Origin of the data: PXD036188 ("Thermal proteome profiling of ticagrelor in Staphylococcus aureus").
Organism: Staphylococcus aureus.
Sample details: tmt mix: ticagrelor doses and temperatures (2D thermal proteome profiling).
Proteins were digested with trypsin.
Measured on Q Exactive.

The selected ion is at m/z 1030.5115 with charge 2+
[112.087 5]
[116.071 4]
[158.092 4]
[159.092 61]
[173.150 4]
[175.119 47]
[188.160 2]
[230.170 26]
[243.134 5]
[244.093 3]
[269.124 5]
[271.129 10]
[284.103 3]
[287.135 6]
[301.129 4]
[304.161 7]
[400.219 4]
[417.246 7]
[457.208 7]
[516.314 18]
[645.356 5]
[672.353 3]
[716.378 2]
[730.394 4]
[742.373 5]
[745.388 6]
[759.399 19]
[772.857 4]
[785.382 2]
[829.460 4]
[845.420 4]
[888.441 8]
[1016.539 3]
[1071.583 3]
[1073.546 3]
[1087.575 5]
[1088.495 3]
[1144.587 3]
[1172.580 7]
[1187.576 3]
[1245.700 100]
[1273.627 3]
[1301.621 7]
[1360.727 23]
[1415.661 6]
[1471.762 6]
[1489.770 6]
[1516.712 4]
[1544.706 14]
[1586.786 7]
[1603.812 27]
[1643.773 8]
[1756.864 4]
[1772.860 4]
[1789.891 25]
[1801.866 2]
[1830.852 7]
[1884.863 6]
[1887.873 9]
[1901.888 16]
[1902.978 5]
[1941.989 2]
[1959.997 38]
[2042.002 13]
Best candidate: [TMT6plex]-GLWNEDK[Succinyl]ENEVIER
Reliability: about even
Could also be: none
Assigned peaks:
112.09  R-NH3 immonium
158.09  y1-NH3
159.09  W immonium
175.12  y1
230.17  whole tag
287.14  y2-NH3
304.16  y2
400.22  y3-NH3
417.25  y3
516.31  y4
645.36  y5
742.37  y6-NH3
759.40  y6
772.86  b10^2
888.44  y7
1144.59  a7
1172.58  b7
1273.63  a8
1301.62  b8
1415.66  b9
1516.71  a10
1544.71  b10
1643.77  b11
1756.86  b12